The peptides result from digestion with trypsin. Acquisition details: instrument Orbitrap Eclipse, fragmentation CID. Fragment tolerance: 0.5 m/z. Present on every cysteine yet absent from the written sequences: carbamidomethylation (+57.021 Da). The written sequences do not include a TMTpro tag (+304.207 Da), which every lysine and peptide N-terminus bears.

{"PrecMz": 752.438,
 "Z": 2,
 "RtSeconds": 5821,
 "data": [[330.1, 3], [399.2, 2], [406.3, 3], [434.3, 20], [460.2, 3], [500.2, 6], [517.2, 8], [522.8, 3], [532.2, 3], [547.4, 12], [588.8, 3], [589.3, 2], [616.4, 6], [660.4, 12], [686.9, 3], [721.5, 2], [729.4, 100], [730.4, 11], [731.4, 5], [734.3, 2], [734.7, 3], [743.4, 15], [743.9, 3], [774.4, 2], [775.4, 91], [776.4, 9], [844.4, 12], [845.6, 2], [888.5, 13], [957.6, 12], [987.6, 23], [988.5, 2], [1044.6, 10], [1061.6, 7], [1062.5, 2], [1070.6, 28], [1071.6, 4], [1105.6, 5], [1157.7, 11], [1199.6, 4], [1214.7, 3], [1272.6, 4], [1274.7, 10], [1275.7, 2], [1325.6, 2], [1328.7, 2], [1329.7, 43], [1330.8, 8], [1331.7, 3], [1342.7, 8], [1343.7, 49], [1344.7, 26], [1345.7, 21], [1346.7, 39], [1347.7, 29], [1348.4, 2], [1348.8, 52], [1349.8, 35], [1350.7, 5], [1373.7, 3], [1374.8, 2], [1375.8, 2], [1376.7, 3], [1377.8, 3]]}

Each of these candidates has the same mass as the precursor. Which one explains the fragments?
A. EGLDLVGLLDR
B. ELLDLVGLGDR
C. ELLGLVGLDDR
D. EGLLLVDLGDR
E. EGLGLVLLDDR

Option B: ELLDLVGLGDR. The b and y ion matches total 5 for A, 17 for B, 8 for C, 7 for D and 6 for E.

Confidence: near certain
Marked peaks: y4+ at 460.2, y5+ at 517.2, y6+ at 616.4, y7+ at 729.4, y8+ at 844.4, y9+ at 957.6, y10+ at 1070.6, b1+ at 434.3, b2+ at 547.4, b3+ at 660.4, b4+ at 775.4, b5+ at 888.5, b6+ at 987.6, b7+ at 1044.6, b8+ at 1157.7, b9+ at 1214.7, b10+ at 1329.7, y3-NH3+ at 330.1, y5-NH3+ at 500.2, a1+ at 406.3, precursor-H2O++ at 743.4, y7+ 13C at 730.4, b4+ 13C at 776.4, y8+ 13C at 845.6, b6+ 13C at 988.5, y10+ 13C at 1071.6, b10+ 13C at 1330.8